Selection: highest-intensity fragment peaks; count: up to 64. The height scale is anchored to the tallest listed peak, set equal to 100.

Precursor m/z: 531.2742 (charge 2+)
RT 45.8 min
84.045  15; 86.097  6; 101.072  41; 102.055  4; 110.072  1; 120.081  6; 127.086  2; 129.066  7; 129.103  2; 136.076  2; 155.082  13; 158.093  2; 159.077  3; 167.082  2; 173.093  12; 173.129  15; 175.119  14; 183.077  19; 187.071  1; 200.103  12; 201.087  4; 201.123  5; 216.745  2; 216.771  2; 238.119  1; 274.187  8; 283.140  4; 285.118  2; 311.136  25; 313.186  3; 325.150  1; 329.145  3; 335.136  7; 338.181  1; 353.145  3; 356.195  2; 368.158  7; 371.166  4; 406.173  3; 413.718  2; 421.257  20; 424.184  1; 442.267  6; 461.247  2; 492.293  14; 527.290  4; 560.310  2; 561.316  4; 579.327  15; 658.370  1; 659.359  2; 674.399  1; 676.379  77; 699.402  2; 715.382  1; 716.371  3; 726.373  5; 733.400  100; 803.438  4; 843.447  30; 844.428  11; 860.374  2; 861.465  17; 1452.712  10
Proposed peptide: EAQGPSAFVR (0.99)
PTMs: none
Share of listed intensity explained: 81%
Cleavages seen: 8 of 9
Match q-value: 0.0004
Protein: Inositol-trisphosphate 3-kinase B (ITPKB, P27987)
Position in protein: 247-256
Taxon: Homo sapiens
Neutral mass: 1060.534 Da
Order taken from the database: E1-A2
Peak identities:
84.045  15 E-18 immonium; 86.097  6 unknown; 101.072  41 Q immonium; 102.055  4 a(1); 110.072  1 unknown; 120.081  6 F immonium; 127.086  2 internal GP-28; 129.066  7 unknown; 129.103  2 unknown; 136.076  2 unknown; 155.082  13 internal GP; 158.093  2 y(1)-17; 159.077  3 internal SA; 167.082  2 unknown; 173.093  12 a(2); 173.129  15 unknown; 175.119  14 y(1); 183.077  19 b(2)-18; 187.071  1 unknown; 200.103  12 internal AQ; 201.087  4 b(2); 201.123  5 unknown; 216.745  2 unknown; 216.771  2 unknown; 238.119  1 unknown; 274.187  8 y(2); 283.140  4 internal QGP; 285.118  2 unknown; 311.136  25 b(3)-18; 313.186  3 unknown; 325.150  1 unknown; 329.145  3 b(3); 335.136  7 unknown; 338.181  1 unknown; 353.145  3 unknown; 356.195  2 unknown; 368.158  7 b(4)-18; 371.166  4 unknown; 406.173  3 unknown; 413.718  2 unknown; 421.257  20 y(3); 424.184  1 unknown; 442.267  6 unknown; 461.247  2 unknown; 492.293  14 y(4); 527.290  4 unknown; 560.310  2 unknown; 561.316  4 y(5)-18; 579.327  15 y(5); 658.370  1 y(6)-18; 659.359  2 y(6)-17; 674.399  1 unknown; 676.379  77 y(6); 699.402  2 unknown; 715.382  1 unknown; 716.371  3 y(7)-17; 726.373  5 unknown; 733.400  100 y(7); 803.438  4 unknown; 843.447  30 y(8)-18; 844.428  11 y(8)-17; 860.374  2 unknown; 861.465  17 y(8); 1452.712  10 unknown

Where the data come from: Organism of origin: Homo sapiens. Conditions of this sample: extract: MHC class I immunoprecipitated peptides. These peptides were analyzed without prior protease digestion. Measurements were performed with orbitrap as the instrument.